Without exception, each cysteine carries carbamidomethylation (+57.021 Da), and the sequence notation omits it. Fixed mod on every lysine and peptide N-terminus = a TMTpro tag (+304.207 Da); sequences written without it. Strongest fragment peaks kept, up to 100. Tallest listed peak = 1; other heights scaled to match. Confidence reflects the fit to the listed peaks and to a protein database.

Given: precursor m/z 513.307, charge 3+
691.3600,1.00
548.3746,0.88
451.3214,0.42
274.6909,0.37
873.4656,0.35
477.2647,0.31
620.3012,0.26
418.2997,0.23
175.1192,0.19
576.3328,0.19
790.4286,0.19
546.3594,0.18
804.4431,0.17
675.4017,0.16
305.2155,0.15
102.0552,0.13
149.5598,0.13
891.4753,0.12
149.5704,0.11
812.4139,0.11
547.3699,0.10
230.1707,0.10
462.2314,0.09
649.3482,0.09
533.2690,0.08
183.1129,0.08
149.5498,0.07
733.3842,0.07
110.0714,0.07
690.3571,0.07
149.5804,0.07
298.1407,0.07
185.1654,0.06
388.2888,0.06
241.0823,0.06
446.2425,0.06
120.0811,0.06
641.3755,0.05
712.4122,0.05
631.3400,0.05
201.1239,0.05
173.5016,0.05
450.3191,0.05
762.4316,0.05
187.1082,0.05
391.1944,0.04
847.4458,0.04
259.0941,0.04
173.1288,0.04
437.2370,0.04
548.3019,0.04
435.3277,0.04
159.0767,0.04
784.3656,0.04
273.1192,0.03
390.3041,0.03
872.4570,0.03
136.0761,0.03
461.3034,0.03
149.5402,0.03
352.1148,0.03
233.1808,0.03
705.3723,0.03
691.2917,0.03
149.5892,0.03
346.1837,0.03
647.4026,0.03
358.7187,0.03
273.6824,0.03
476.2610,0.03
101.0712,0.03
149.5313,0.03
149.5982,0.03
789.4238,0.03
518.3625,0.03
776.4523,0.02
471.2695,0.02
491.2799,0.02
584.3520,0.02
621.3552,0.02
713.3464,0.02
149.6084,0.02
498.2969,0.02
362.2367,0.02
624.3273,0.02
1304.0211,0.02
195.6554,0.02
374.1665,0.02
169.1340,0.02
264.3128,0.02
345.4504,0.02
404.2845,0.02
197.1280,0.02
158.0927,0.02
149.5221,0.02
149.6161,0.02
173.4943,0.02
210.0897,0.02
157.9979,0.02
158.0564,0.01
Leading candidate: GDVDVTVPK
Conf.: 99%
Alternatives: none found
Modifications: only the fixed ones; Calculated mass: 1536.9009 Da; Matched intensity: 48%; Bonds covered: 8 of 8; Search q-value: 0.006; From protein: AHNAK nucleoprotein (Ahnak, E9Q616); Position in protein: 2117-2125
Assigned peaks: b4+ 691.3600, y2+ 548.3746, y1+ 451.3214, y2++ 274.6909, b6-H2O+ 873.4656, b2+ 477.2647, b3+ 576.3328, b5+ 790.4286, whole tag 305.2155, b6+ 891.4753, internal-VT-H2O 183.1129, internal-VT 201.1239, a5+ 762.4316, internal-VT-CO 173.1288, b1+ 362.2367, internal-VP-CO 169.1340, internal-VP 197.1280

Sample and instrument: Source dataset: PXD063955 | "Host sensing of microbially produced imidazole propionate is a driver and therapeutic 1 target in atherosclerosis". The sample material stems from Mus musculus. The protein sample was treated with trypsin for digestion. Which instrument and fragmentation? Orbitrap Fusion and HCD.